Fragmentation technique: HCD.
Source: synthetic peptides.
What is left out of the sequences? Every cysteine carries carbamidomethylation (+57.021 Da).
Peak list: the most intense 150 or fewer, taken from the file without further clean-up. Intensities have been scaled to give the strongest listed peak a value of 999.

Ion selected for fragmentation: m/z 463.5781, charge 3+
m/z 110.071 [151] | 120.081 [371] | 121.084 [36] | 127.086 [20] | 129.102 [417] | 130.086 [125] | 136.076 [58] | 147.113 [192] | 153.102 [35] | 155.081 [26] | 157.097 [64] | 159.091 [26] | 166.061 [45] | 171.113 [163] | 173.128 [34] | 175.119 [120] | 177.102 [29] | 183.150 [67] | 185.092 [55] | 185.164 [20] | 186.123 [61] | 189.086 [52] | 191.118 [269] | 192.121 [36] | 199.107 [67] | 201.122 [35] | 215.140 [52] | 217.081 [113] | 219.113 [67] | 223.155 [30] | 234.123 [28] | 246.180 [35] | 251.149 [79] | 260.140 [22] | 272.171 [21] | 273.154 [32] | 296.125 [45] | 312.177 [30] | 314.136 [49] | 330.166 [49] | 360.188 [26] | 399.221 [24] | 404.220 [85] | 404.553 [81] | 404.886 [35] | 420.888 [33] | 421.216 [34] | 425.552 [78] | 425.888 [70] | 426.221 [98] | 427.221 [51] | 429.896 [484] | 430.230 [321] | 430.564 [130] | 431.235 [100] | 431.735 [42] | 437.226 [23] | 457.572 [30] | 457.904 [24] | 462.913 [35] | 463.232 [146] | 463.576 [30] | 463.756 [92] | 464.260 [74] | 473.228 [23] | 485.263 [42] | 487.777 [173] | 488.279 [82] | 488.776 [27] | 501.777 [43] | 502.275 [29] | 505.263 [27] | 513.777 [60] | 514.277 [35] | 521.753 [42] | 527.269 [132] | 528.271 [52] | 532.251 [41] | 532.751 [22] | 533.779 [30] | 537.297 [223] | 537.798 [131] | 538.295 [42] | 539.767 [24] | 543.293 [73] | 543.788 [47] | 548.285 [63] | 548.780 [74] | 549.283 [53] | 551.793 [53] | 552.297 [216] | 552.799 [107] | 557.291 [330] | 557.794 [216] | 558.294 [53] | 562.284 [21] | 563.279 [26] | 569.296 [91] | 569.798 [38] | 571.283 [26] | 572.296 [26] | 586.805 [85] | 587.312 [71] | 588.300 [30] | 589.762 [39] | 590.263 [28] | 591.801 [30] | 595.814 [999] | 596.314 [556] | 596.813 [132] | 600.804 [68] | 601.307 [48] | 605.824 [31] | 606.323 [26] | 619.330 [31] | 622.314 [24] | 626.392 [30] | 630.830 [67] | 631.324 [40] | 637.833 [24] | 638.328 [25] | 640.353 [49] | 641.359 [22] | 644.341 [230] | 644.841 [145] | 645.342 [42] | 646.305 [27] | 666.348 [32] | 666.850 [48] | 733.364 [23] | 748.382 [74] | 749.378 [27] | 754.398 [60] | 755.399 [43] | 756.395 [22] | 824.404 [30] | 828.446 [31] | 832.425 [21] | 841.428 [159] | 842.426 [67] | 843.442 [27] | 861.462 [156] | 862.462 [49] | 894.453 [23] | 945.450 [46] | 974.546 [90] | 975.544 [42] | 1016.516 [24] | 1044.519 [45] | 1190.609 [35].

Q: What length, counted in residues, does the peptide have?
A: Peptide length = 12 residues.

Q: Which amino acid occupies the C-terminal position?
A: K, that is, lysine.

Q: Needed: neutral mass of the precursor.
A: 1387.712 Da. Working: subtract the proton mass 1.00728 from the m/z, then multiply by 3.

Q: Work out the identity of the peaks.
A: 147.113 = y1 | 246.180 = y2 | 619.330 = y5 | 748.382 = y6 | 861.462 = y7 | 974.546 = y8 | 487.777 = y8²⁺ | 552.297 = y9²⁺ | 1190.609 = y10 | 595.814 = y10²⁺ | 644.341 = y11²⁺ | 429.896 = y11³⁺ | 199.107 = b2 | 129.102 = y1-H2O | 130.086 = y1-NH3 | 843.442 = y7-H2O | 543.293 = y9-H2O²⁺ | 543.788 = y9-NH3²⁺ | 586.805 = y10-H2O²⁺ | 171.113 = a2 | 457.572 = precursor-H2O³⁺ | 463.576 = precursor³⁺ | 296.125 = internal PSE-H2O | 314.136 = internal PSE | 330.166 = internal SEI | 427.221 = internal PSEI | 473.228 = internal RGCV | 485.263 = internal EIIE | 430.230 = y11³⁺ iso1 | 430.564 = y11³⁺ iso2 | 457.904 = precursor-H2O³⁺ iso1 | 488.279 = y8²⁺ iso1 | 552.799 = y9²⁺ iso1 | 587.312 = y10-H2O²⁺ iso1 | 596.314 = y10²⁺ iso1 | 596.813 = y10²⁺ iso2 | 644.841 = y11²⁺ iso1 | 645.342 = y11²⁺ iso2 | 862.462 = y7 iso1 | 975.544 = y8 iso1

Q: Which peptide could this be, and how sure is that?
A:
  TPSEIIERGCVK (99%)